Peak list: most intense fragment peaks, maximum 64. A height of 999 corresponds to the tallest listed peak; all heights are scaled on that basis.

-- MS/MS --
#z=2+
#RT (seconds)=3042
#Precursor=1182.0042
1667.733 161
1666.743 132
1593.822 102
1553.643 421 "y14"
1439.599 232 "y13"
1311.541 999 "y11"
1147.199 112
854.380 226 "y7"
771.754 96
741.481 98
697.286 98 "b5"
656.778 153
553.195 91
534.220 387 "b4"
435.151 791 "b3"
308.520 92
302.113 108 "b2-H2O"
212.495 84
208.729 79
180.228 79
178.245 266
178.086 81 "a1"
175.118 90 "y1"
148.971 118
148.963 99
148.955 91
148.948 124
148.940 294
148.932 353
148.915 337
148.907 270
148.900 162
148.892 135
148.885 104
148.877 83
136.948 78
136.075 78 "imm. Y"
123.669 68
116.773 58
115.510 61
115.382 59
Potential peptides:
  (ac)-YNDVYINGAPMNDMESGQFR - low
Observed mass: 2361.994 Da

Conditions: Species sampled: Prevotella intermedia ATCC 25611 = DSM 20706. enzyme=trypsin. Spectra were acquired on Orbitrap Fusion Lumos.